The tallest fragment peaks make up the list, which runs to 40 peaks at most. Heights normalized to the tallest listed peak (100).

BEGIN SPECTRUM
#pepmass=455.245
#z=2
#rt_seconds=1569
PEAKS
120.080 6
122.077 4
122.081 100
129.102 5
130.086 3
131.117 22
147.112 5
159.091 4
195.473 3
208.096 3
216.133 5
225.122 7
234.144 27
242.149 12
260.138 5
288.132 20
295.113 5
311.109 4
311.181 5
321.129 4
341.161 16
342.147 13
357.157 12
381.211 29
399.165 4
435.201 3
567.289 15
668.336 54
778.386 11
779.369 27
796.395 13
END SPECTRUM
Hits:
1. LQTWFSK: secure
Mods: none
Chemical formula: C44H64N10O11
Monoisotopic mass: 908.4756 Da
Explained intensity: 56%
Bonds covered: 6 of 6
Protein match: Kelch repeat-containing protein (SS50377_14569, V6LLP4)
Protein positions: 83-89
Organism: Spironucleus salmonicida
Peaks accounted for:
- 120.080: imm. F
- 129.102: y1-H2O
- 130.086: y1-NH3
- 147.112: y1
- 159.091: imm. W
- 216.133: y2-H2O
- 225.122: b2-NH3
- 234.144: y2
- 242.149: b2
- 260.138: internal-TW-CO
- 288.132: internal-TW
- 381.211: y3
- 435.201: internal-TWF
- 567.289: y4
- 668.336: y5
- 778.386: y6-H2O
- 779.369: y6-NH3
- 796.395: y6

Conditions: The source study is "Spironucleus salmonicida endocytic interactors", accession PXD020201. Species sampled: Spironucleus salmonicida. Recorded for this sample: extract: native anti-HA co-immunoprecipitation eluate. The enzyme used for digestion was trypsin. The mass spectrometer used for acquisition was Orbitrap Fusion Lumos.